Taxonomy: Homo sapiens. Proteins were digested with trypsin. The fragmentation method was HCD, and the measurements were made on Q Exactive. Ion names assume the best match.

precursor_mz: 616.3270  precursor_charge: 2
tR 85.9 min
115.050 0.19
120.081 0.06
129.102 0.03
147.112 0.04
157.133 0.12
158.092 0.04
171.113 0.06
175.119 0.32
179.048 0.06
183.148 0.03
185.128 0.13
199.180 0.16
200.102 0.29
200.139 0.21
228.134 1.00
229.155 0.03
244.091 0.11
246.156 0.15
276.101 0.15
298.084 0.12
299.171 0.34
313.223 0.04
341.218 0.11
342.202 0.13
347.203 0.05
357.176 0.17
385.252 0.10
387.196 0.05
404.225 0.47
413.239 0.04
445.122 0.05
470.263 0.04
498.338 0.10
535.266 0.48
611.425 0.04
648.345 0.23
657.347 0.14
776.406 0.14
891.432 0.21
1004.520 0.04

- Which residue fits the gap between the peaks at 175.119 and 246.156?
  Between the peaks lies a gap of 71.037, matching alanine (A), for which the residue mass is 71.037.

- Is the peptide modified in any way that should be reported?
  Modified: yes (carbamylation on the N-terminus).

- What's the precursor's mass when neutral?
  1230.639 Da, i.e. (m/z − 1.00728) × 2.

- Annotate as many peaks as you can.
  115.05 -> b1+, 158.09 -> y1-NH3+, 175.12 -> y1+, 200.14 -> a2+, 228.13 -> b2+, 244.09 -> int. DQ, 246.16 -> y2+, 313.22 -> a3+, 341.22 -> b3+, 342.20 -> int. LLD, 347.20 -> y3+, 357.18 -> int. LDQ, 387.20 -> y4-NH3+, 404.23 -> y4+, 470.26 -> int. LLDQ, 535.27 -> y5+, 648.35 -> y6+, 776.41 -> y7+, 891.43 -> y8+, 1004.52 -> y9+

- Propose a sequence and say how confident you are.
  {"(carb)-ALLDQLMGTAR": 0.85}

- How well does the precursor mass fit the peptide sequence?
  Theoretical m/z 616.3268; mass error +0.3 ppm.

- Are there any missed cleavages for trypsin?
  No.

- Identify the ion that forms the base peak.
  m/z 228.134 is identified as b2+, representing the first 2 residues (AL), charge 1+.

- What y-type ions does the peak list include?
  y1, y2, y3, y4, y5, y6, y7, y8 and y9.